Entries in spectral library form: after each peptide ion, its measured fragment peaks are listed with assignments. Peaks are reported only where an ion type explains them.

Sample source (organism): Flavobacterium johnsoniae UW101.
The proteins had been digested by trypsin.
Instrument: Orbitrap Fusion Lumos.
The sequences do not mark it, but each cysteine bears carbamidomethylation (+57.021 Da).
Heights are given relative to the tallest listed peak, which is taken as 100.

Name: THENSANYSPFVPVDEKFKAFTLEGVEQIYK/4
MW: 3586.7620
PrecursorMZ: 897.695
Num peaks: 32
239.113 51 b2
310.175 51 y2
312.155 32 int. PVD
332.159 27 int. SPF
344.195 23 int. PFV
368.155 23 b3
441.197 20 int. PVDE
459.188 21 b8 2+
482.197 19 b4
493.701 27 b9-H2O 2+
502.705 22 b9 2+
551.226 23 b10 2+
551.317 31 y4
569.230 28 b5
569.290 28 int. PVDEK
640.265 30 b6
680.357 16 y5
716.357 20 int. PVDEKF
737.286 17 b7-NH3
754.309 100 b7
836.448 41 y7
917.372 55 b8
965.495 35 y8
986.394 83 b9-H2O
1004.403 83 b9
1078.570 40 y9
1121.090 91 y19 2+
1248.524 31 b11
1326.682 39 y11
1397.720 35 y12
1525.807 20 y13
1672.887 23 y14
ID confidence: 0.99